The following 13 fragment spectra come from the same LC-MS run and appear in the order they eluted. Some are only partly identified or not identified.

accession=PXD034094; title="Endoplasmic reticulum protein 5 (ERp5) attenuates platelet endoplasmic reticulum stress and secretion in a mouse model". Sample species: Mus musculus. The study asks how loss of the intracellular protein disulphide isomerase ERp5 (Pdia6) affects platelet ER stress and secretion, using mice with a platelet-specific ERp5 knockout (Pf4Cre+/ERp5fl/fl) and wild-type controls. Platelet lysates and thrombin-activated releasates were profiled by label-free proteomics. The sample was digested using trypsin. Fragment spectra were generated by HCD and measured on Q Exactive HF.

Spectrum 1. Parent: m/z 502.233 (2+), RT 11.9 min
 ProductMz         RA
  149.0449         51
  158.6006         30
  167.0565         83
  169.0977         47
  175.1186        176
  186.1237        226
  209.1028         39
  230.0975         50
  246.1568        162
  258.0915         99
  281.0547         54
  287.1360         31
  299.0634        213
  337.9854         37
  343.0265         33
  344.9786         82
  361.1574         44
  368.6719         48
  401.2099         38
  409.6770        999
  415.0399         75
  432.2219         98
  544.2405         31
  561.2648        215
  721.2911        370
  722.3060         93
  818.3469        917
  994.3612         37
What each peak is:
* 175.1186 = y1
* 246.1568 = y2
* 432.2219 = y4
* 561.2648 = y5
* 721.2911 = y6
* 361.1574 = y6^2+
* 818.3469 = y7
* 409.6770 = y7^2+
* 186.1237 = b2
* 544.2405 = y5-NH3
* 169.0977 = b2-NH3
* 230.0975 = int PC[Carbamidomethyl]-CO
* 258.0915 = int PC[Carbamidomethyl]
Peptide: GKPC[Carbamidomethyl]EGEAR (confidence 99%)
Mods: carbamidomethylation on C4; Formula: C39H66N14O15S; Theoretical neutral mass: 1002.4553 Da; Backbone bonds with an ion: 6 of 8; Organism: Mus musculus; Residues whose order the peaks leave open: G1-K2, G6-E7

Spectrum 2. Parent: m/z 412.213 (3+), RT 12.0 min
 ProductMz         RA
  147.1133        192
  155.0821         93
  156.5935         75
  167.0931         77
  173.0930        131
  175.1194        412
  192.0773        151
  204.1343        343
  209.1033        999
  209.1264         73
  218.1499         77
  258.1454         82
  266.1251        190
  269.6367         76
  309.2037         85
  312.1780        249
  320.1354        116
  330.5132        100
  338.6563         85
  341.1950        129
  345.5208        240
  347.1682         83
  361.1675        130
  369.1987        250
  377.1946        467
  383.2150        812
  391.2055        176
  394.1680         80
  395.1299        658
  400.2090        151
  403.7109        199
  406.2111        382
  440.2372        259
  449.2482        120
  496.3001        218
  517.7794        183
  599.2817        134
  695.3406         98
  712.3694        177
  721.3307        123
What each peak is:
* 175.1194 = y1
* 312.1780 = y2
* 156.5935 = y2^2+
* 383.2150 = y3
* 496.3001 = y4
* 712.3694 = y6
* 449.2482 = y7^2+
* 517.7794 = y8^2+
* 345.5208 = y8^3+
* 369.1987 = y9^3+
* 320.1354 = b3-H2O
* 721.3307 = b6-H2O
* 361.1675 = b6-H2O^2+
* 173.0930 = a2
* 406.2111 = precursor-H2O^3+
* 209.1033 = int AH
Peptide: EAHK[Carbamidomethyl]SEIAHR (confidence 70%) / other (confidence 30%)

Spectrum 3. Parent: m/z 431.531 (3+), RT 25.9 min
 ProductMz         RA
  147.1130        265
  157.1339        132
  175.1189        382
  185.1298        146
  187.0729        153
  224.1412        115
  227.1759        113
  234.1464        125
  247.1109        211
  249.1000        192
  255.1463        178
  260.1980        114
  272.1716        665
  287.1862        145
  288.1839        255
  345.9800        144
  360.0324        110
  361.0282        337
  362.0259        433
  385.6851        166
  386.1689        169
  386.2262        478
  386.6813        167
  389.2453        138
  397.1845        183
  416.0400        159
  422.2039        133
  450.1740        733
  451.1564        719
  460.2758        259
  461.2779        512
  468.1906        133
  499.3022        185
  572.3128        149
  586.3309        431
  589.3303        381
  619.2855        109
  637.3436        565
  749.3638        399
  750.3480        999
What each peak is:
* 175.1189 = y1
* 272.1716 = y2
* 499.3022 = y4
* 586.3309 = y5
* 450.1740 = b4
* 255.1463 = y2-NH3
* 249.1000 = b2-NH3
Peptide: QHSD[Dehydrated]PC[Carbamidomethyl]SLNPR (confidence 50%) / QHS[Dehydrated]DPC[Carbamidomethyl]SLNPR (confidence 35%) / other (confidence 15%)
Organism: Mus musculus

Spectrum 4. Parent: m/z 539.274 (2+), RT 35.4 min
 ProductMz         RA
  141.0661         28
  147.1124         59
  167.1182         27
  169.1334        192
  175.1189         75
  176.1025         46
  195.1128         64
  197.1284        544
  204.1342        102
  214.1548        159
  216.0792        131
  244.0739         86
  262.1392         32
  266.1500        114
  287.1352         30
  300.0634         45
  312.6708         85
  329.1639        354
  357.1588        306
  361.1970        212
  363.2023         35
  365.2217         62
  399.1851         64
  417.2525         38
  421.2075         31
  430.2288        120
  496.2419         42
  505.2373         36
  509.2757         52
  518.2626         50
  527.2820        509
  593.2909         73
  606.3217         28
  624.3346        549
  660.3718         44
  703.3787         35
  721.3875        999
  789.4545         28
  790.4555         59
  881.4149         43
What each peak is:
* 147.1124 = y1
* 204.1342 = y2
* 430.2288 = y4
* 527.2820 = y5
* 624.3346 = y6
* 312.6708 = y6^2+
* 721.3875 = y7
* 361.1970 = y7^2+
* 881.4149 = y8
* 197.1284 = b2
* 357.1588 = b3
* 509.2757 = y5-H2O
* 606.3217 = y6-H2O
* 703.3787 = y7-H2O
* 169.1334 = a2
* 329.1639 = a3
* 167.1182 = int PP-CO
* 195.1128 = int PP
* 421.2075 = int PPPE
* 518.2626 = int PPPPE
Peptide: [Delta:H(2)C(2)]-LGC[Carbamidomethyl]PPPPEGK (confidence 90%)
Mods: an acetaldehyde adduct on the N-terminus and carbamidomethylation on C3; Theoretical neutral mass: 1076.5325 Da; Backbone bonds with an ion: 7 of 9; Organism: Mus musculus; Residues whose order the peaks leave open: L1-G2, P7-E8

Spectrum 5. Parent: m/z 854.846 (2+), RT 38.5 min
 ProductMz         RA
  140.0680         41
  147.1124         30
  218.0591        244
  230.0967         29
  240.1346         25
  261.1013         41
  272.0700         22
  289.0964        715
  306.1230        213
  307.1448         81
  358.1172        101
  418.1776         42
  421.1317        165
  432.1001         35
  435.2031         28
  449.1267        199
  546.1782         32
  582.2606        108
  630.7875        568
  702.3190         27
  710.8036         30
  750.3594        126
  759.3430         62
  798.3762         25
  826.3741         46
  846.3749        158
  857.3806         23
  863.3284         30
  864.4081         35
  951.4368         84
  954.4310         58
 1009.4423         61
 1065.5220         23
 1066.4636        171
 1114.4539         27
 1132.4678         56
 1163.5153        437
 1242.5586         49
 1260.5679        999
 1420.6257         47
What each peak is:
* 147.1124 = y1
* 307.1448 = y2
* 435.2031 = y3
* 702.3190 = y6
* 759.3430 = y7
* 846.3749 = y8
* 1009.4423 = y9
* 1066.4636 = y10
* 1163.5153 = y11
* 582.2606 = y11^2+
* 1260.5679 = y12
* 630.7875 = y12^2+
* 710.8036 = y13^2+
* 218.0591 = b2
* 289.0964 = b3
* 449.1267 = b4
* 546.1782 = b5
* 418.1776 = y3-NH3
* 1242.5586 = y12-H2O
* 261.1013 = a3
* 421.1317 = a4
Peptide: C[Carbamidomethyl]GAC[Carbamidomethyl]PPGYSGN[Ammonia-loss]GIQC[Carbamidomethyl]K (confidence 65%) / C[Carbamidomethyl]GAC[Carbamidomethyl]PPGYSGNGIQ[Ammonia-loss]C[Carbamidomethyl]K (confidence 5%) / other (confidence 30%)

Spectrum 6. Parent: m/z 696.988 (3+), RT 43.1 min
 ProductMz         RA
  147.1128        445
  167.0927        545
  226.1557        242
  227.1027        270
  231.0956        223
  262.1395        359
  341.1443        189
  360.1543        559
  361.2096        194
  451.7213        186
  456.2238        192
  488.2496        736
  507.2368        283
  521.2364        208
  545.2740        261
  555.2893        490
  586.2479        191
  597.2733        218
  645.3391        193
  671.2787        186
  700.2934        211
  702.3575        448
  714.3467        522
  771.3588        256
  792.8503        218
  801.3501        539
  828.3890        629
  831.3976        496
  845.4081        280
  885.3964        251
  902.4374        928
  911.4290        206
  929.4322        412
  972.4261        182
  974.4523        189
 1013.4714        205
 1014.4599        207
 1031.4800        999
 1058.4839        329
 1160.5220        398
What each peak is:
* 147.1128 = y1
* 262.1395 = y2
* 361.2096 = y3
* 555.2893 = y4
* 702.3575 = y5
* 831.3976 = y6
* 902.4374 = y7
* 451.7213 = y7^2+
* 1031.4800 = y8
* 1160.5220 = y9
* 801.3501 = y13^2+
* 226.1557 = b2
* 488.2496 = b4
* 714.3467 = b6
* 828.3890 = b7
* 929.4322 = b8
* 1058.4839 = b9
* 1013.4714 = y8-H2O
* 1014.4599 = y8-NH3
* 507.2368 = y8-H2O^2+
* 792.8503 = y13-NH3^2+
* 972.4261 = y16-NH3^2+
* 911.4290 = b8-H2O
* 227.1027 = int PE
* 231.0956 = int TE
* 341.1443 = int PEN
* 360.1543 = int PFD
* 586.2479 = int PFDPE
* 700.2934 = int PFDPEN
Peptide: KPFDPENTEEAEFH[Carbamidomethyl]VDK (confidence 75%) / other (confidence 25%)

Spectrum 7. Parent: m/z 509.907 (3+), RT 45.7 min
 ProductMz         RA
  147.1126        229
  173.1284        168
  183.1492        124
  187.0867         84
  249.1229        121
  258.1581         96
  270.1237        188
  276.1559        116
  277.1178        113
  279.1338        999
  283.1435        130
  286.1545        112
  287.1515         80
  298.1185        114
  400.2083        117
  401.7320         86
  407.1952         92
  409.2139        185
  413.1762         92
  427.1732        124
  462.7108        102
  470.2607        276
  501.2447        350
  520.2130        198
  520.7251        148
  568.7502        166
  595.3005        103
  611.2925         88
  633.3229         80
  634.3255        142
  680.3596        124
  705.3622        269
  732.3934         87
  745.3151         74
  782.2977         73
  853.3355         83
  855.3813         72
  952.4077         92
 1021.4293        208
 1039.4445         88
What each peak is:
* 279.1338 = y2
* 277.1178 = b2
* 782.2977 = b6
* 853.3355 = b7
* 427.1732 = b7^2+
* 952.4077 = b8
* 1039.4445 = b9
* 568.7502 = b10^2+
* 1021.4293 = b9-H2O
* 249.1229 = a2
Peptide: FEAC[Carbamidomethyl]HHAVSPLPY (confidence 99%)
Mods: carbamidomethylation on C4; Formula: C70H98N18O19S; Theoretical neutral mass: 1526.6976 Da; Backbone bonds with an ion: 7 of 12; Organism: Mus musculus; Residues whose order the peaks leave open: F1-E2, A3-H6, P12-Y13

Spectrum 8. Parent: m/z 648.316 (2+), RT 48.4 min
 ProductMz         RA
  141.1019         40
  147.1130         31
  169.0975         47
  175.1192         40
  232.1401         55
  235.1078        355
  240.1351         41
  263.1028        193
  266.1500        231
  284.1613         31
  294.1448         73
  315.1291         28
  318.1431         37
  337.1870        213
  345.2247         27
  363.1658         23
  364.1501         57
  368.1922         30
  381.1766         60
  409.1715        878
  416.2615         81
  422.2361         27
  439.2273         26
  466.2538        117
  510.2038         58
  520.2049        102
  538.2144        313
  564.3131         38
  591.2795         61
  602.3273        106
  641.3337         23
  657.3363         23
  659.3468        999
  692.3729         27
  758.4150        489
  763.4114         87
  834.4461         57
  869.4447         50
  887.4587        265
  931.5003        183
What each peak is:
* 175.1192 = y1
* 232.1401 = y2
* 345.2247 = y3
* 416.2615 = y4
* 602.3273 = y6
* 659.3468 = y7
* 758.4150 = y8
* 887.4587 = y9
* 294.1448 = b3
* 409.1715 = b4
* 538.2144 = b5
* 641.3337 = y7-H2O
* 869.4447 = y9-H2O
* 520.2049 = b5-H2O
* 169.0975 = a2
* 266.1500 = a3
* 381.1766 = a4
* 315.1291 = int GGEA
Peptide: VN[Ammonia-loss]PDEVGGEALGR (confidence 70%) / other (confidence 30%)

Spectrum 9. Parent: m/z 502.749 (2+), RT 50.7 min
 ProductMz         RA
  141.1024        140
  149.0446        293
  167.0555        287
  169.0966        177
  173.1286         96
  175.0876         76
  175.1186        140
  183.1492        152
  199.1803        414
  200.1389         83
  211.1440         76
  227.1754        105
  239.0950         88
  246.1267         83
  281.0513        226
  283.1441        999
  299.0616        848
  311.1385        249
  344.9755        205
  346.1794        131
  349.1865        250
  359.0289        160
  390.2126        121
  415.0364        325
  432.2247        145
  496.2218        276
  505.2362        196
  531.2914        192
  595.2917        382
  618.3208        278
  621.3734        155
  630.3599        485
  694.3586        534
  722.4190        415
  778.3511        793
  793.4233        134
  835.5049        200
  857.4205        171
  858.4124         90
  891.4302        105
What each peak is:
* 349.1865 = y2
* 496.2218 = y3
* 595.2917 = y4
* 694.3586 = y5
* 857.4205 = y6
* 311.1385 = b2
* 432.2247 = y3-CH4SO
* 531.2914 = y4-CH4SO
* 630.3599 = y5-CH4SO
* 793.4233 = y6-CH4SO
* 283.1441 = a2
* 346.1794 = int VVM[Oxidation]
Peptide: FYVVM[Oxidation]W[Oxidation]K (confidence 75%) / other (confidence 25%)

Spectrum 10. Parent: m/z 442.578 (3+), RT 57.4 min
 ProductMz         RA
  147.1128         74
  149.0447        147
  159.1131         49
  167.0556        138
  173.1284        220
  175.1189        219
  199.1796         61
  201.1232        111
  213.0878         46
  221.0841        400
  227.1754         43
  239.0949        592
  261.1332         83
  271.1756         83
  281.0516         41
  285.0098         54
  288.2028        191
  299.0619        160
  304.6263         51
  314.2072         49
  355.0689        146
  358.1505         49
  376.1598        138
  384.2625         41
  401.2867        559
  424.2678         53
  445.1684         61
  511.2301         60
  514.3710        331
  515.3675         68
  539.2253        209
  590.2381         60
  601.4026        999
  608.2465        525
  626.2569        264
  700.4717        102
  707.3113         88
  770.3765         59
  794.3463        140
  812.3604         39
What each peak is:
* 175.1189 = y1
* 288.2028 = y2
* 401.2867 = y3
* 514.3710 = y4
* 601.4026 = y5
* 700.4717 = y6
* 261.1332 = b2
* 376.1598 = b3
* 539.2253 = b4
* 626.2569 = b5
* 812.3604 = b7
* 271.1756 = y2-NH3
* 384.2625 = y3-NH3
* 358.1505 = b3-H2O
* 608.2465 = b5-H2O
* 304.6263 = b5-H2O^2+
* 707.3113 = b6-H2O
* 794.3463 = b7-H2O
* 511.2301 = a4
* 173.1284 = int SL-CO
* 199.1796 = int LL-CO
* 201.1232 = int SL
* 213.0878 = int PD
* 227.1754 = int LL
* 314.2072 = int SLL
Peptide: [Delta:H(2)C(2)]-HPDYSVSLLLR (confidence 70%) / other (confidence 30%)

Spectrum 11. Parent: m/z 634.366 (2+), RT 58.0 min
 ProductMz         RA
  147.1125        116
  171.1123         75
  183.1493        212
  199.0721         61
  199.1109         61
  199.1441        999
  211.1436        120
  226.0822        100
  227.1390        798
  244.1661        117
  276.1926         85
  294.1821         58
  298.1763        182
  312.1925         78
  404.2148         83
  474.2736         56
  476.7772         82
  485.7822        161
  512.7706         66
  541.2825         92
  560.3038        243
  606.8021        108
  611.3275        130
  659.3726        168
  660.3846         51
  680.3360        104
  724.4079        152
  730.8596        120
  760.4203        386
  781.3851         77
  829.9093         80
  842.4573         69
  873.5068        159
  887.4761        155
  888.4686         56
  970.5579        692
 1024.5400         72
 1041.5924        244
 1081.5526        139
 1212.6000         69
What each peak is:
* 147.1125 = y1
* 404.2148 = y3
* 560.3038 = y5
* 659.3726 = y6
* 760.4203 = y7
* 873.5068 = y8
* 970.5579 = y9
* 485.7822 = y9^2+
* 1041.5924 = y10
* 227.1390 = b2
* 298.1763 = b3
* 476.7772 = y9-H2O^2+
* 199.1441 = a2
* 183.1493 = int PL-CO
* 211.1436 = int PL
* 294.1821 = int PLT-H2O
* 312.1925 = int PLT
Peptide: [Delta:H(2)C(2)]-SLAPLTVGVQEK (confidence 80%) / other (confidence 20%)

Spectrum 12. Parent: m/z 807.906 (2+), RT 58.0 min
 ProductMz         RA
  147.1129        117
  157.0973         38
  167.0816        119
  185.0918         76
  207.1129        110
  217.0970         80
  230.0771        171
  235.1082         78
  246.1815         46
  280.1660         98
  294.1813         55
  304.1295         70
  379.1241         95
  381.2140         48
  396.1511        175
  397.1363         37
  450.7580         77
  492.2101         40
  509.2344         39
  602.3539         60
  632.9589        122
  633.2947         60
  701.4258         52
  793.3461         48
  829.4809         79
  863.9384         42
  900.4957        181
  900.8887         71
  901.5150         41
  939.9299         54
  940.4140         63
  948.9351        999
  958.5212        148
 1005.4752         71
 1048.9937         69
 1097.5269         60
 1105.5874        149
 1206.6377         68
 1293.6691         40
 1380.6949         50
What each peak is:
* 147.1129 = y1
* 246.1815 = y2
* 602.3539 = y5
* 701.4258 = y6
* 829.4809 = y7
* 958.5212 = y8
* 1105.5874 = y9
* 1206.6377 = y10
* 1293.6691 = y11
* 1380.6949 = y12
* 235.1082 = b2
* 217.0970 = b2-H2O
* 304.1295 = b3-H2O
* 492.2101 = b5-H2O
* 207.1129 = a2
Peptide: FSSSTFEQVN[Deamidated]QLVK (confidence 50%) / FSSSTFEQVNQ[Deamidated]LVK (confidence 45%)
Organism: Mus musculus

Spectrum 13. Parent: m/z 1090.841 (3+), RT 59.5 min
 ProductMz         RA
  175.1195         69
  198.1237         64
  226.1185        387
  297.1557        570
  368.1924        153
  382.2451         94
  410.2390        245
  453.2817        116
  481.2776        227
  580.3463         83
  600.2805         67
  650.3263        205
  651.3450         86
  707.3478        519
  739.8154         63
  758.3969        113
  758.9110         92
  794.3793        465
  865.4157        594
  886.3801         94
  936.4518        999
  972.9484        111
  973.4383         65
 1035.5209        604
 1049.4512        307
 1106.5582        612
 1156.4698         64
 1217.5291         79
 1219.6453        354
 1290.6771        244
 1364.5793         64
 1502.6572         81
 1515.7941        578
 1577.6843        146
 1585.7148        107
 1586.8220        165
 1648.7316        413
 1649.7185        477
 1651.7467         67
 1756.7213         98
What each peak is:
* 175.1195 = y1
* 650.3263 = y6
* 707.3478 = y7
* 794.3793 = y8
* 865.4157 = y9
* 936.4518 = y10
* 1035.5209 = y11
* 1106.5582 = y12
* 1219.6453 = y13
* 1290.6771 = y14
* 1515.7941 = y16
* 758.3969 = y16^2+
* 1586.8220 = y17
* 198.1237 = int PQ-CO
* 226.1185 = int PQ
* 297.1557 = int APQ
* 368.1924 = int APQA
* 410.2390 = int PQAL
* 481.2776 = int PQALA
* 580.3463 = int PQALAV
Peptide: FC[Carbamidomethyl]QEFQH[Oxidation]YPAM[Oxidation]GGVAPQALAVAASGPGSSFR (confidence 25%) / FC[Carbamidomethyl]QEFQHYP[Oxidation]AM[Oxidation]GGVAPQALAVAASGPGSSFR (confidence 10%) / other (confidence 65%)